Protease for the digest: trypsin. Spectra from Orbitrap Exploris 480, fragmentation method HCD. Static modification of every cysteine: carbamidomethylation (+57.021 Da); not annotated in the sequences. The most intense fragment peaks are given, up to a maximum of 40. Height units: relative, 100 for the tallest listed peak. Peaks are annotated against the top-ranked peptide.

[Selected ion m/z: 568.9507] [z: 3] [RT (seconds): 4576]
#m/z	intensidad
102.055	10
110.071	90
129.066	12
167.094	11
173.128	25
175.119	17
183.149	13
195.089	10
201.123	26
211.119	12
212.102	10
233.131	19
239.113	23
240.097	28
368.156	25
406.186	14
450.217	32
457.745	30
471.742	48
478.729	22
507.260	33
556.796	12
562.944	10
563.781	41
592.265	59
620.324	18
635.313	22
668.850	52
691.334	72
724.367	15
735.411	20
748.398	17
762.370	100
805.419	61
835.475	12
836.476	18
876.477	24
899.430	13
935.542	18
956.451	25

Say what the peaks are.
175.119 = y1; 406.186 = y3; 592.265 = y4; 691.334 = y5; 762.370 = y6; 899.430 = y7; 450.217 = y7++; 956.451 = y8; 478.729 = y8++; 563.781 = y10++; 620.324 = y11++; 668.850 = y12++; 240.097 = b2; 724.367 = y13-H2O++; 212.102 = a2; 562.944 = prec-H2O+++; 167.094 = internal GH-CO; 195.089 = internal GH; 102.055 = immonium E; 110.071 = immonium H

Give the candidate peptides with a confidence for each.
  [-17.0265]-QQEPLGLGHAVWCAR (confidence 0.99)